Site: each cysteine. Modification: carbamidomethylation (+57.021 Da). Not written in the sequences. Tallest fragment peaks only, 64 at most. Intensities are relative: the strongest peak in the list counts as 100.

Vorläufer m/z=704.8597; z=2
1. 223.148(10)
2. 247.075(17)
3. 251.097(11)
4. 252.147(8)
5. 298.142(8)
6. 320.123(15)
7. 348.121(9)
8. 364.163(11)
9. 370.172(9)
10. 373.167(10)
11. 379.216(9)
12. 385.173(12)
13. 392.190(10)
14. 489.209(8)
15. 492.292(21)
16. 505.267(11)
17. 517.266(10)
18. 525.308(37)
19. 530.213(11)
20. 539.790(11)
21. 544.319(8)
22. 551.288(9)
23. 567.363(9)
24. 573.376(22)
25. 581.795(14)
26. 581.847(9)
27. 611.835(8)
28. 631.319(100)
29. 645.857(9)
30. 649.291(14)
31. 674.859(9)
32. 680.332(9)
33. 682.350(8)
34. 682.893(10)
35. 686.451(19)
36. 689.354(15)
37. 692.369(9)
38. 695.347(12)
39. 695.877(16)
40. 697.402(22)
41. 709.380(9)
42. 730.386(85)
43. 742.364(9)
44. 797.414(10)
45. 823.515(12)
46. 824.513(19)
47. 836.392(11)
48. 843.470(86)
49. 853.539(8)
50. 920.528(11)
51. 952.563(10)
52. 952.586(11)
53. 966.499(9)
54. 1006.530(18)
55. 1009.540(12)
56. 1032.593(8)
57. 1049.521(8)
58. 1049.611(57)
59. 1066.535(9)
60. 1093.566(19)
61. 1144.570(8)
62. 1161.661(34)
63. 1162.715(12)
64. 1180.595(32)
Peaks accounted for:
- y4, 517.27
- y5 +N, 631.32
- y6 +V, 730.39
- y7 +L, 843.47
- y8 +Y, 1006.53
- y9 +S, 1093.57
- y10 +S, 1180.60
- y10-H2O++, 581.80
- b3-H2O, 298.14
- b4-H2O, 385.17
ID: DISSYLVNQVDR
Certainty: 0.99
Modified residues: none
Calculated mass: 1407.6994 Da
Share of listed intensity explained: 35%
Bond coverage: 7 of 11
Observed mass: 1407.705 Da

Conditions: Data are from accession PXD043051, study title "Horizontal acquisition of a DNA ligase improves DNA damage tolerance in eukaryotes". Derived from Adineta vaga. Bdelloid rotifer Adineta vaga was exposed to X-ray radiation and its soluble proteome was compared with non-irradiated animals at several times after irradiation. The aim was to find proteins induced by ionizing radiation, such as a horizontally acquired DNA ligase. Conditions of this sample: material: whole animal soluble protein extract. The peptides result from digestion with trypsin. The mass spectrometer was timsTOF Pro.